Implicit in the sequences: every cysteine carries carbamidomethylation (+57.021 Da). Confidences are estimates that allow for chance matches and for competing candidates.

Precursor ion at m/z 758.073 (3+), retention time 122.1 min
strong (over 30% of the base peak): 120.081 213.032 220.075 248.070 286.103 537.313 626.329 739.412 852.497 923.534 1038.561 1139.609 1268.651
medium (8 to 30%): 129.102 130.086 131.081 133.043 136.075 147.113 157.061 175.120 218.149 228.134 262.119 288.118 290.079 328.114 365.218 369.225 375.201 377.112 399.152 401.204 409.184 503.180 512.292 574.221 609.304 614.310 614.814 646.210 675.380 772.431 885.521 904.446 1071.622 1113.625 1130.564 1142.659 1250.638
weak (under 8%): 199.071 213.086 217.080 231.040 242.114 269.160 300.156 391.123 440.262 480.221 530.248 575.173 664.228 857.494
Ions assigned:
- y1 +R, 175.120
- y4 +PAP, 440.262
- y5 +P, 537.313
- y5^2+, 269.160
- b4, 365.218
- b8, 675.380
- b9 +P, 772.431
- b10 +L, 885.521
- b12 +LD, 1113.625
- imm. F, 120.081
Best hit: APVPPAAAPLLDFSSDSVPPAPR, 70%

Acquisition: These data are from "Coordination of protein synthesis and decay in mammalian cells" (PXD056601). Sampled organism(s): Mus musculus. Cleaved with trypsin. Instrument: Orbitrap Exploris 480 (fragmentation by HCD).